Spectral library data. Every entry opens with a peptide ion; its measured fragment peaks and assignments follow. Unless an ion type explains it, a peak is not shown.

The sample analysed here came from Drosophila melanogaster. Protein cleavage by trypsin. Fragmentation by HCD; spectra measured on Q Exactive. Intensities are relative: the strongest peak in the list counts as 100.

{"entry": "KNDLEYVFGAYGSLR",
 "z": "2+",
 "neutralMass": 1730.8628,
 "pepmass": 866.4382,
 "ions": [[101.108,12,"a1"],[102.055,18,"imm(E)"],[120.081,24,"imm(F)"],[136.076,45,"imm(Y)"],[173.129,16,"internal SL-28"],[175.119,38,"y1"],[201.124,63,"internal SL"],[226.119,19,"b2-17"],[229.119,45,"internal DL"],[230.077,18,"internal ND"],[243.145,16,"b2"],[340.161,14,"b3-18"],[341.144,20,"b3-17"],[343.161,16,"internal NDL"],[358.171,30,"b3"],[432.258,12,"y4"],[443.260,9,"a4"],[471.257,9,"b4"],[472.203,10,"internal NDLE"],[583.275,11,"b5-17"],[595.321,14,"y5"],[600.300,13,"b5"],[666.361,11,"y6"],[723.379,54,"y7"],[735.366,9,"a6"],[763.362,11,"b6"],[862.430,11,"b7"],[870.448,100,"y8"],[969.516,56,"y9"],[1132.581,76,"y10"],[1261.624,50,"y11"],[1374.710,24,"y12"],[1489.733,18,"y13"],[1603.780,20,"y14"]]}
Conf.: secure, 99%